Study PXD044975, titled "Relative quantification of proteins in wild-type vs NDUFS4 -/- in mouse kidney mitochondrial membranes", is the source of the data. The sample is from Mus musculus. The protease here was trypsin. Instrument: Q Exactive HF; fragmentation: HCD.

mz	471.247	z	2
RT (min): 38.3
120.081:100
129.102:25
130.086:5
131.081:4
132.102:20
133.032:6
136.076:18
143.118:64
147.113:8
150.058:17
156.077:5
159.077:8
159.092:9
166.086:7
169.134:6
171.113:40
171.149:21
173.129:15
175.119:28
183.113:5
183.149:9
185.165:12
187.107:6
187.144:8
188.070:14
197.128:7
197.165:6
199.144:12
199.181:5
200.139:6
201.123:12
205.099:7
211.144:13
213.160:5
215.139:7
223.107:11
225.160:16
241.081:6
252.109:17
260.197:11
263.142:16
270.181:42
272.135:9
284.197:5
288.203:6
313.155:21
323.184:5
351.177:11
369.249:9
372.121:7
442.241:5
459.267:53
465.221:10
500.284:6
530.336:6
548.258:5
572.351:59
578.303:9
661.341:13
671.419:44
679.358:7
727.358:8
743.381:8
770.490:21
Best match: GGHVNLTML, probability 99%
Modifications: none | Chemical formula: C40H68N12O12S | Calculated monoisotopic mass: 940.4800 Da | Bond coverage: 6 of 8 | Organism: Mus musculus | Precursor neutral mass: 940.479 Da
Explained peaks: y1 = 132.102, b3 = 252.109, y2 = 263.142, a4 = 323.184, b4 = 351.177, y4-H2O = 459.267, b5 = 465.221, b6 = 578.303, b7-H2O = 661.341, b7 = 679.358